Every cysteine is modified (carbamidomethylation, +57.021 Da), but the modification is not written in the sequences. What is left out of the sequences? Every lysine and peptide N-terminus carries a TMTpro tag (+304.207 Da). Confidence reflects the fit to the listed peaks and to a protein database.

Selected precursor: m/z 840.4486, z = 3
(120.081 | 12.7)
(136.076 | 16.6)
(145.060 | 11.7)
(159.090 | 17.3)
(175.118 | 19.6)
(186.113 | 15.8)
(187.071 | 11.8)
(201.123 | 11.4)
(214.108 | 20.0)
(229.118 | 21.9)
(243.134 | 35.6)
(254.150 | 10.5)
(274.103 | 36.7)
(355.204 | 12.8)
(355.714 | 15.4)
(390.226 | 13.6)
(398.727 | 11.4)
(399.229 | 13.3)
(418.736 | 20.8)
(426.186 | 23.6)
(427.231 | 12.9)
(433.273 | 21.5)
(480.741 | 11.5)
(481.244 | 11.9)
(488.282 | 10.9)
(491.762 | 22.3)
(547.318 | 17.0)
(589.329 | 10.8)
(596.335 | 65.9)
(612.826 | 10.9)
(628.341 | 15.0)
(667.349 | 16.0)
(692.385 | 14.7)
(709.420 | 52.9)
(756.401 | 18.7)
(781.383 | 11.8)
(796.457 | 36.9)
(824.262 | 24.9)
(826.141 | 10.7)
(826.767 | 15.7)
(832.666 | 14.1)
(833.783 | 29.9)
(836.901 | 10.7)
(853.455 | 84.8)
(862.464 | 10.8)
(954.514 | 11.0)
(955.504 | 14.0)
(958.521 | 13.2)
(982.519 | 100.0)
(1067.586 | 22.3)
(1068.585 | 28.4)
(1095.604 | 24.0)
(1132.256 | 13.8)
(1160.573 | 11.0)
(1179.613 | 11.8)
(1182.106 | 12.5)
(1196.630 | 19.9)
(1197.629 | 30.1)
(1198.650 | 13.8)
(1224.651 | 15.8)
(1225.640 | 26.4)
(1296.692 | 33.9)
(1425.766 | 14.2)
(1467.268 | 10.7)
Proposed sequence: QYLSGELEVELTPQGT(-h2o)LAER
Match confidence: 0.65
Precursor neutral mass: 2518.324 Da
What each peak is: immonium Y = 136.076, SG internal = 145.060, y1 = 175.118, GE internal = 187.071, LS internal = 201.123, EV internal = 229.118, EL internal = 243.134, GT(-h2o)L internal = 254.150, SGE internal = 274.103, y8++ = 427.231, b1 = 433.273, y4 = 488.282, b2 = 596.335, y6 = 628.341, b3-NH3 = 692.385, b3 = 709.420, y7 = 756.401, b4 = 796.457, y8 = 853.455, y9 = 954.514, b6 = 982.519, y10 = 1067.586, y10 13C = 1068.585, b7 = 1095.604, y11-NH3 = 1179.613, y11 = 1196.630, b8 = 1224.651

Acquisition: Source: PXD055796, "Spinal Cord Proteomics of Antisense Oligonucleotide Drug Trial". The sample derives from Homo sapiens. Recorded for this sample: run type: fraction series; material: spinal cord tissue; extract: high-pH reversed-phase peptide fraction; fraction: 62. Digestion: trypsin. Run on Orbitrap Astral, fragmented with HCD.